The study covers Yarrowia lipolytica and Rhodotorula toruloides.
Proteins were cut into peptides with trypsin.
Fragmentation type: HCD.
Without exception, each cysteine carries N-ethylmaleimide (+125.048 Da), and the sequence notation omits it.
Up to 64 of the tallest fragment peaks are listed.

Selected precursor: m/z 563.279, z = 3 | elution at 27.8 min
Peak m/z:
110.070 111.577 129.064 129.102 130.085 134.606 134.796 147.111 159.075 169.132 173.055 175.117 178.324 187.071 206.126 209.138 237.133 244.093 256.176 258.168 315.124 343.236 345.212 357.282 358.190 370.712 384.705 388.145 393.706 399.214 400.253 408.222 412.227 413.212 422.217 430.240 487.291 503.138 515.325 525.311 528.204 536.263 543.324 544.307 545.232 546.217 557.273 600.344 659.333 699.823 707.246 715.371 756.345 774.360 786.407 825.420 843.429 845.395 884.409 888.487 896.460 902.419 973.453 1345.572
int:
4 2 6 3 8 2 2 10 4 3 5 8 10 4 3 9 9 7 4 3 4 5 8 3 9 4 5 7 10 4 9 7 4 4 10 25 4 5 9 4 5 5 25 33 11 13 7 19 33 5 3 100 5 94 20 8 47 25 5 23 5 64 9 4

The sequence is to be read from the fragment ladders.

The neutral mass calculated from the precursor m/z 563.279 and charge 3+ is 1686.815 Da.

Start at 19.018 (water plus a proton) and follow the y series from the C-terminus:
y1 147.111: +128.093 = K
y3 343.236: +196.125 = possibly P + V
y4 400.253: +57.017 = G
y5 487.291: +87.038 = S
y6 544.307: +57.016 = G
y7 659.333: +115.026 = D
y8 774.360: +115.027 = D
y9 845.395: +71.035 = A
y10 902.419: +57.024 = G
y11 973.453: +71.034 = A
From the final y ion to the whole peptide (MH+): 714.37 = a gap of unknown composition

b-ion series, N-terminus onward, starting at 1.007 (a proton):
b2 256.176: +255.169 = possibly R + V
b4 430.240: +174.064 = tentatively S + S
b5 543.324: +113.084 = L/I
b6 600.344: +57.020 = G
b7 715.371: +115.027 = D
b8 786.407: +71.036 = A
b9 843.429: +57.022 = G

These steps get as far as {255.169}{174.064}LGDAGADDGSG{196.125}K, leaving the gaps open. Mass does not tell L from I, so L stands for either.

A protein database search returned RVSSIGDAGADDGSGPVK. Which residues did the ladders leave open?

RV weighs 255.170, for the gap of 255.169.
SS weighs 174.064, for the gap of 174.064.
PV weighs 196.121, for the gap of 196.125.
The peptide's calculated mass is 1686.817 Da.

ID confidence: 0.99
Ions assigned:
147.111  y1
343.236  y3
400.253  y4
487.291  y5
544.307  y6
659.333  y7
774.360  y8
845.395  y9
902.419  y10
973.453  y11
256.176  b2
430.240  b4
543.324  b5
600.344  b6
715.371  b7
358.190  b7^2
786.407  b8
393.706  b8^2
843.429  b9
422.217  b9^2
129.102  y1-H2O
130.085  y1-NH3
756.345  y8-H2O
884.409  y10-H2O
412.227  b4-H2O
413.212  b4-NH3
525.311  b5-H2O
384.705  b8-H2O^2
825.420  b9-H2O
896.460  b10-H2O
515.325  a5
557.273  precursor-H2O^3
129.064  internal-AG
159.075  internal-DA-CO
173.055  internal-GD
187.071  internal-DA
244.093  internal-GDA